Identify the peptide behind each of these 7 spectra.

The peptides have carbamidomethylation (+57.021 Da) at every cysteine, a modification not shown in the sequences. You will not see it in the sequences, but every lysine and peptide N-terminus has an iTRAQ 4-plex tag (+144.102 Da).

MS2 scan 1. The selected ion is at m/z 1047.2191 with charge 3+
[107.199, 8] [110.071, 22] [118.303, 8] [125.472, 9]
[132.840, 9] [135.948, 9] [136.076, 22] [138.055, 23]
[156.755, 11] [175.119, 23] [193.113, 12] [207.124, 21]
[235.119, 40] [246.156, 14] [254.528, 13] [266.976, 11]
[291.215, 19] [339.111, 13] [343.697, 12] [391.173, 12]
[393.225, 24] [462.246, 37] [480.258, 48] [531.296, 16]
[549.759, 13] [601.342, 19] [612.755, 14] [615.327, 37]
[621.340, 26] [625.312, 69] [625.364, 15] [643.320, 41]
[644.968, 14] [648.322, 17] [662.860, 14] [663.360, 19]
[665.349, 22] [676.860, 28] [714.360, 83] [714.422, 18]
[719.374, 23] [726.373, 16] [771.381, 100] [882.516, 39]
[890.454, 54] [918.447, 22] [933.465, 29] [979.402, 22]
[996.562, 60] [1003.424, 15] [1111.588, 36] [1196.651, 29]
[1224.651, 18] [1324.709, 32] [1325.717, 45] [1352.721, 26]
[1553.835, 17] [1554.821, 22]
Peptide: SNYRPLVSYQPHLDTLDNPAIGQQIR (prob. 0.90)
Mods: only the fixed ones
Monoisotopic mass: 3138.6332 Da
Share of listed intensity explained: 34%
Order not shown by the fragments: S1-R4, P5-S8, P11-H12, L13-D14, T15-L16, P19-A20, G22-I25
Peaks accounted for: 110.07 imm H, 136.08 imm Y, 175.12 y1, 531.30 b8++, 601.34 y5, 648.32 b4-NH3, 663.36 y12++, 665.35 b4, 676.86 b10++, 714.42 y6, 882.52 y8, 996.56 y9, 1111.59 y10, 1196.65 a9, 1224.65 b9, 1324.71 a10, 1325.72 y12, 1352.72 b10, 1553.84 y14

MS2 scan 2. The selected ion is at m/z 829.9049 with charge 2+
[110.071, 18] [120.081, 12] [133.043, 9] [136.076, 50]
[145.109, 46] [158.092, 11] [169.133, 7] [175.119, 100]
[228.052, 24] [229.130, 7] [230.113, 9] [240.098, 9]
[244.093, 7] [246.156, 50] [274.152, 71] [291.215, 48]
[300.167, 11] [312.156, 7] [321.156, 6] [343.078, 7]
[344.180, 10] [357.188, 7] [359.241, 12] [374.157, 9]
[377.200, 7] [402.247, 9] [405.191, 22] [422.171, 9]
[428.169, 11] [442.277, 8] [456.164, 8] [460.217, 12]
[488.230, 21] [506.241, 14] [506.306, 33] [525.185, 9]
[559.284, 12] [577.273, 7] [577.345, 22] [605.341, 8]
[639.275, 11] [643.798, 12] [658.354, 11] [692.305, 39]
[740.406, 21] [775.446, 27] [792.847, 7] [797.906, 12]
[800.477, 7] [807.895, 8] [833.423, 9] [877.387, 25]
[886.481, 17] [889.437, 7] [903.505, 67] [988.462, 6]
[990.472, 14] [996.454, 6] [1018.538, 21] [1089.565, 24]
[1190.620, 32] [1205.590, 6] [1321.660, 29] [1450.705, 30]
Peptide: EMTADQGLYM[+15.9949]LAR (prob. 0.99)
Mods: oxidation on M10
Monoisotopic mass: 1657.7926 Da
Share of listed intensity explained: 60%
Order not shown by the fragments: Q6-G7, Y9-M10
Peaks accounted for: 136.08 imm Y, 145.11 tag ion, 158.09 y1-NH3, 175.12 y1, 229.13 y2-NH3, 246.16 y2, 274.15 b1, 359.24 y3, 377.20 a2, 405.19 b2, 442.28 y4-CH4SO, 488.23 b3-H2O, 506.24 b3, 577.27 b4, 605.34 y5-CH4SO, 692.31 b5, 775.45 y7-CH4SO, 797.91 precursor-CH4SO++, 877.39 b7, 903.51 y8-CH4SO, 990.47 b8, 1018.54 y9-CH4SO, 1089.57 y10-CH4SO, 1190.62 y11-CH4SO, 1321.66 y12-CH4SO

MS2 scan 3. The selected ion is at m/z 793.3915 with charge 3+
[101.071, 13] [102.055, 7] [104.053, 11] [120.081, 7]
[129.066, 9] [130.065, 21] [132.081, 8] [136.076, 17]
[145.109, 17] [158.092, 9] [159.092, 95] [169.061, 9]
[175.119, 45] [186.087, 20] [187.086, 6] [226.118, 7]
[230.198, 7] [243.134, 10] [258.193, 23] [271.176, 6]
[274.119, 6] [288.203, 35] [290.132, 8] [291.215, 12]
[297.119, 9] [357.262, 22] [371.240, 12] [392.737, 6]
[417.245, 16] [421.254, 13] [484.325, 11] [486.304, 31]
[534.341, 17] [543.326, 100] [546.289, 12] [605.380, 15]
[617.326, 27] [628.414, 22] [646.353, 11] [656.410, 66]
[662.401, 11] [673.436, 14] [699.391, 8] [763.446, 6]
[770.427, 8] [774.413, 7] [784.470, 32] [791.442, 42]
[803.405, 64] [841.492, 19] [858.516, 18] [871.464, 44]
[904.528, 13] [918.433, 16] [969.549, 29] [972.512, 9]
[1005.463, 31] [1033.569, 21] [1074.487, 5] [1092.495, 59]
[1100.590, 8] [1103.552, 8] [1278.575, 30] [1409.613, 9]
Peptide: LVEGLQGQMWSSDWAEELR (prob. 0.99)
Mods: only the fixed ones
Monoisotopic mass: 2377.1494 Da
Share of listed intensity explained: 69%
Order not shown by the fragments: none
Peaks accounted for: 101.07 imm Q, 102.06 imm E, 104.05 imm M, 145.11 tag ion, 158.09 y1-NH3, 159.09 imm W, 175.12 y1, 186.09 int QG, 230.20 a1, 243.13 int EL, 258.19 b1, 271.18 y2-NH3, 274.12 int WS, 288.20 y2, 357.26 b2, 417.25 y3, 486.30 b3, 543.33 b4, 546.29 y4, 617.33 y5, 628.41 a5, 656.41 b5, 784.47 b6, 803.41 y6, 841.49 b7, 918.43 y7, 969.55 b8, 1005.46 y8, 1074.49 y9-H2O, 1092.50 y9, 1100.59 b9, 1278.58 y10, 1409.61 y11

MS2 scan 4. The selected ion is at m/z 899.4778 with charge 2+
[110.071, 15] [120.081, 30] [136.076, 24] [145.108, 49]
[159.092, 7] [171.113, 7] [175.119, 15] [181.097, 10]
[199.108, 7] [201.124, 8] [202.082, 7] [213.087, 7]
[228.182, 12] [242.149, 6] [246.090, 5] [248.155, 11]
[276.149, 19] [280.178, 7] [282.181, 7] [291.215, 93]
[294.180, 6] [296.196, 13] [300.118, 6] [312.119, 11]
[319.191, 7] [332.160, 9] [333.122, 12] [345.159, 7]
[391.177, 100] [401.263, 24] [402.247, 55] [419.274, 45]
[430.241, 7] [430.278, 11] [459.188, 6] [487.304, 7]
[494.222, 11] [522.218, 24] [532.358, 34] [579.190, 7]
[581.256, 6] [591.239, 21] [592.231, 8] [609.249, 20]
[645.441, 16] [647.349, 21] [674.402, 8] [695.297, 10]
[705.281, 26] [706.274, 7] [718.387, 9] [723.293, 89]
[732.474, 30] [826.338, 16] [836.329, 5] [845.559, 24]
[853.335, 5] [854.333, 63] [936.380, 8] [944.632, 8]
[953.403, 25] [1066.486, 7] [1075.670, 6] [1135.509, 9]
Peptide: MDMSNMVLSLIQK (prob. 0.99)
Mods: only the fixed ones
Monoisotopic mass: 1796.9442 Da
Share of listed intensity explained: 75%
Order not shown by the fragments: none
Peaks accounted for: 145.11 tag ion, 201.12 int LS, 202.08 int SN, 242.15 int IQ, 246.09 int NM, 248.16 a1, 276.15 b1, 291.22 y1, 333.12 int MSN, 345.16 int NMV, 391.18 b2, 401.26 y2-H2O, 402.25 y2-NH3, 419.27 y2, 494.22 a3, 522.22 b3, 532.36 y3, 581.26 a4, 591.24 b4-H2O, 609.25 b4, 645.44 y4, 695.30 a5, 705.28 b5-H2O, 723.29 b5, 732.47 y5, 826.34 a6, 836.33 b6-H2O, 845.56 y6, 854.33 b6, 936.38 b7-NH3, 944.63 y7, 953.40 b7, 1066.49 b8, 1075.67 y8, 1135.51 b9-H2O

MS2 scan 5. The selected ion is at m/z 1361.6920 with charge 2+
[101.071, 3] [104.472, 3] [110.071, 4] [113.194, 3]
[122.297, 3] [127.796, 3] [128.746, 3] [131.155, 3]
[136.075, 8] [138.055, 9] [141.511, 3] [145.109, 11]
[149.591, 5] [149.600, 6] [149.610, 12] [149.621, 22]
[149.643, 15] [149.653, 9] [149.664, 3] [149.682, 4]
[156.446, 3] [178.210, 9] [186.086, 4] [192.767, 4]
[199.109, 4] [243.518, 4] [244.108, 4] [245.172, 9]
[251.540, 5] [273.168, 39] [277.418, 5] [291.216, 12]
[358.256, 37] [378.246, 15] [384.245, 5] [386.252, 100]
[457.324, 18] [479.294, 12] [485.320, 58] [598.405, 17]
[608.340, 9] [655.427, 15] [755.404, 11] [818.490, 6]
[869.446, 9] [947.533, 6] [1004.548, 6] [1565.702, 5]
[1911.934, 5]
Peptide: GALVLGYEGWLAGYQMNFETSK (prob. 0.99)
Mods: only the fixed ones
Monoisotopic mass: 2721.3716 Da
Share of listed intensity explained: 71%
Order not shown by the fragments: G1-A2, W10-M16
Peaks accounted for: 101.07 imm Q, 136.08 imm Y, 145.11 tag ion, 244.11 int GW, 245.17 a2, 273.17 b2, 291.22 y1, 358.26 a3, 378.25 y2, 386.25 b3, 457.32 a4, 479.29 y3, 485.32 b4, 598.41 b5, 608.34 y4, 655.43 b6, 755.40 y5, 818.49 b7, 869.45 y6, 947.53 b8, 1004.55 b9

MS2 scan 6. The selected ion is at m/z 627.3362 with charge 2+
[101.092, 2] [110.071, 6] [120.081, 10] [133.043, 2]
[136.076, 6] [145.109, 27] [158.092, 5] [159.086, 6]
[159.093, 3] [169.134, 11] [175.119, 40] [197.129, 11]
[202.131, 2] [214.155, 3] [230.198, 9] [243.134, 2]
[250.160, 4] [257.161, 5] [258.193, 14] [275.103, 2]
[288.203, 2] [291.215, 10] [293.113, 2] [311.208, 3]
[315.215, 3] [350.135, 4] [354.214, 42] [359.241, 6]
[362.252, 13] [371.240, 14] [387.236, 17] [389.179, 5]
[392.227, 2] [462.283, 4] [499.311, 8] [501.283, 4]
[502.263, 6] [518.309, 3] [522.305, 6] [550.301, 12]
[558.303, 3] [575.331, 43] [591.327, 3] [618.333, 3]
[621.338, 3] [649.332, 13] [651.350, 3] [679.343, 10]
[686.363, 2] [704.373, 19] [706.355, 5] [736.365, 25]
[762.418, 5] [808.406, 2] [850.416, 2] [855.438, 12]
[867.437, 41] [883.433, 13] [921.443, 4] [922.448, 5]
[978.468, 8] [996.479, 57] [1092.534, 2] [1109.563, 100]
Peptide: LEYEGFPVR (prob. 0.99)
Mods: only the fixed ones
Monoisotopic mass: 1252.6574 Da
Share of listed intensity explained: 68%
Order not shown by the fragments: P7-V8
Peaks accounted for: 120.08 imm F, 136.08 imm Y, 145.11 tag ion, 158.09 y1-NH3, 169.13 int PV-CO, 175.12 y1, 197.13 int PV, 230.20 a1, 257.16 y2-NH3, 258.19 b1, 275.10 int EY-H2O, 293.11 int EY, 350.14 int YEG, 354.21 y3-NH3, 359.24 a2, 371.24 y3, 387.24 b2, 501.28 y4-NH3, 518.31 y4, 522.31 a3, 550.30 b3, 558.30 y5-NH3, 575.33 y5, 618.33 precursor-H2O++, 651.35 a4, 679.34 b4, 686.36 y6-H2O, 704.37 y6, 736.37 b5, 850.42 y7-NH3, 855.44 a6, 867.44 y7, 883.43 b6, 978.47 y8-H2O, 996.48 y8

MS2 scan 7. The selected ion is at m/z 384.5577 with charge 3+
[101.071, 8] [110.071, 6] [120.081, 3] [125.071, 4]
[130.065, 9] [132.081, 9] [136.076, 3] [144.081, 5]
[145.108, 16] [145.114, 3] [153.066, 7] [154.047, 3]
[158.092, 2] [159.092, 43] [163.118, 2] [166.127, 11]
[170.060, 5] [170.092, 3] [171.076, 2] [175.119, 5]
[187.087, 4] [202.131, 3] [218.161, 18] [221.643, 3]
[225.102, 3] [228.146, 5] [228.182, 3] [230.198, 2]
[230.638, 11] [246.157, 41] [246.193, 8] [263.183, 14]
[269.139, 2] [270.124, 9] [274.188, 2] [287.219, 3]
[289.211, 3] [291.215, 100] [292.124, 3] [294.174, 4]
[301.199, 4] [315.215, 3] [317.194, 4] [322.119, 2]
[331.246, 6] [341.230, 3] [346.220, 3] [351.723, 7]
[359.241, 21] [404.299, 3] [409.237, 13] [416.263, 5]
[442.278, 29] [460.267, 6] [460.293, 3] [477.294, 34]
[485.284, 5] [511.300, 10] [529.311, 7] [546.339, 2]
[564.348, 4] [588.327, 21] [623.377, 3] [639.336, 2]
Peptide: TITSQWK (prob. 0.85)
Mods: only the fixed ones
Monoisotopic mass: 1150.6590 Da
Share of listed intensity explained: 63%
Order not shown by the fragments: S4-Q5
Peaks accounted for: 101.07 imm Q, 145.11 tag ion, 159.09 imm W, 218.16 a1, 230.64 y2-NH3++, 246.16 b1, 274.19 y1-NH3, 291.22 y1, 331.25 a2, 341.23 b2-H2O, 359.24 b2, 442.28 b3-H2O, 460.27 y2-NH3, 460.29 b3, 477.29 y2, 529.31 b4-H2O, 588.33 y3-NH3

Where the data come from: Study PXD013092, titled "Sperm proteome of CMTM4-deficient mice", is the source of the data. The sample material stems from Mus musculus. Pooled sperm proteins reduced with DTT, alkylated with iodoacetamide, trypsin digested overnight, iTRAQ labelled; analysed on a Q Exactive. Sample details: material: sperm; itraq mix: Cmtm4 knockout and wild type. The digest was prepared with trypsin. Analysis was carried out on Q Exactive.